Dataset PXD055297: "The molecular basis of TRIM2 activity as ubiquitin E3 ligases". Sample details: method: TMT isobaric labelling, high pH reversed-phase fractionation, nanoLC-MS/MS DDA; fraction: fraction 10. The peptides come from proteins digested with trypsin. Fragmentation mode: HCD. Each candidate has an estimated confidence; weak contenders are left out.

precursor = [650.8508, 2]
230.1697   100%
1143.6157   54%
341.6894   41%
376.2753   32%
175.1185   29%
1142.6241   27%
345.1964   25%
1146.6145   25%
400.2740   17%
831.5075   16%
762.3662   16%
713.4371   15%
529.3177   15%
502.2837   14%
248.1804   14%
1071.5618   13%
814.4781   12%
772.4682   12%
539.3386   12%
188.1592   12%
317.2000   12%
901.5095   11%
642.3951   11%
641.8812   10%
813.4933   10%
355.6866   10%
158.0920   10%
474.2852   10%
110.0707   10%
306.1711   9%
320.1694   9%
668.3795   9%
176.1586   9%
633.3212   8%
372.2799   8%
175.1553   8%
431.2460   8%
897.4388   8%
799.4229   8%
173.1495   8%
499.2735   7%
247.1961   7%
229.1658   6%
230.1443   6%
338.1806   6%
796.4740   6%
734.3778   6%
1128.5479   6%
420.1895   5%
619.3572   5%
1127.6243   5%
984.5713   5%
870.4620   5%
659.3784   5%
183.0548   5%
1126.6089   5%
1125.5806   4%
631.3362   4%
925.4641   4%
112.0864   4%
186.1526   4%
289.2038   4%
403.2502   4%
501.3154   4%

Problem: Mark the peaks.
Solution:
- 376.2753: y1
- 539.3386: y2
- 668.3795: y3
- 799.4229: y4
- 870.4620: y5
- 317.2000: b1
- 431.2460: b2
- 502.2837: b3
- 633.3212: b4
- 762.3662: b5
- 289.2038: a1
- 403.2502: a2
- 474.2852: a3
- 230.1697: intact tag

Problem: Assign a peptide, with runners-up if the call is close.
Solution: [+229.1629]-SNAMEYK[+229.1629]
Match probability: 99%